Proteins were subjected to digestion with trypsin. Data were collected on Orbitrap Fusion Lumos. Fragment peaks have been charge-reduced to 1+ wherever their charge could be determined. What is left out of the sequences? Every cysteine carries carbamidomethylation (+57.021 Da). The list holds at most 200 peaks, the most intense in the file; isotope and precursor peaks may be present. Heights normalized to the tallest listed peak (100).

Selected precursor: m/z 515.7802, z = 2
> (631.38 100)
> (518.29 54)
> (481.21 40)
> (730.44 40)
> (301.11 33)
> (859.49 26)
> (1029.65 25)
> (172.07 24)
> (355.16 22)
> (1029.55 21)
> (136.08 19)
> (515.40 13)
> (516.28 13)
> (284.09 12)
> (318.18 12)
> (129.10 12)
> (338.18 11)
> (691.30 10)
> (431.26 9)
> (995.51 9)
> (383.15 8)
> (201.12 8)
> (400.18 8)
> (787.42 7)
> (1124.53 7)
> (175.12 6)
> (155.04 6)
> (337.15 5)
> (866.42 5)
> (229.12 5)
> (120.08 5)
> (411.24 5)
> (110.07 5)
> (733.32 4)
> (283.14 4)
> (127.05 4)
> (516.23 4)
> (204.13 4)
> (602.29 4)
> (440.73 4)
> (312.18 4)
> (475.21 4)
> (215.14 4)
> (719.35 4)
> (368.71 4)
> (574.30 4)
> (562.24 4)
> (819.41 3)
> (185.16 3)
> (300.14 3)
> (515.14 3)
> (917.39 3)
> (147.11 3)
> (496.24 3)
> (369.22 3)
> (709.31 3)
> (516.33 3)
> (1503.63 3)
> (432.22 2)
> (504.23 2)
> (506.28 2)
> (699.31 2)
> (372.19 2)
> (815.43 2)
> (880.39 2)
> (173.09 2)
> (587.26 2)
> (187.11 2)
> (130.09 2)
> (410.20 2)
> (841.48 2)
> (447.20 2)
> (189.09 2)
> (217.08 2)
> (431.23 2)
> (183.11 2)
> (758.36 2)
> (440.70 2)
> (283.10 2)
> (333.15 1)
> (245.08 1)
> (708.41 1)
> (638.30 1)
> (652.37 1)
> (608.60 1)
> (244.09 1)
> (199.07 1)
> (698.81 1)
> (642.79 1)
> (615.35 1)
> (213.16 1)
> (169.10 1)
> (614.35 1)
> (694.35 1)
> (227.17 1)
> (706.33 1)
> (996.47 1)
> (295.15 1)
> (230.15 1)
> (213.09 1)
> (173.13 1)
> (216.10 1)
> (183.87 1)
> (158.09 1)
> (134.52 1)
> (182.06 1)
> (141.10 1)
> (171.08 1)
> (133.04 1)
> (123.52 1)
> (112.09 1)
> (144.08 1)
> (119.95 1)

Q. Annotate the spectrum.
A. 147.11 is y1 +K | 204.13 is y2 +G | 318.18 is y3 +N | 431.26 is y4 +I | 518.29 is y5 +S | 631.38 is y6 +L | 730.44 is y7 +V | 859.49 is y8 +E | 172.07 is b2 +GN | 301.11 is b3 +E | 400.18 is b4 +V | 129.10 is y1-H2O | 130.09 is y1-NH3 | 187.11 is y2-NH3 | 614.35 is y6-NH3 | 841.48 is y8-H2O | 155.04 is b2-NH3 | 283.10 is b3-H2O | 284.09 is b3-NH3 | 383.15 is b4-NH3 | 496.24 is b5-NH3 | 144.08 is a2 | 372.19 is a4 | 173.13 is LS-CO internal | 183.11 is LS-H2O internal | 185.16 is VL-CO internal | 201.12 is LS internal | 213.16 is VL internal | 216.10 is NE-CO internal | 229.12 is EV internal | 244.09 is NE internal

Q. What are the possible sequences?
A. GNEVLSINGK, probability 0.99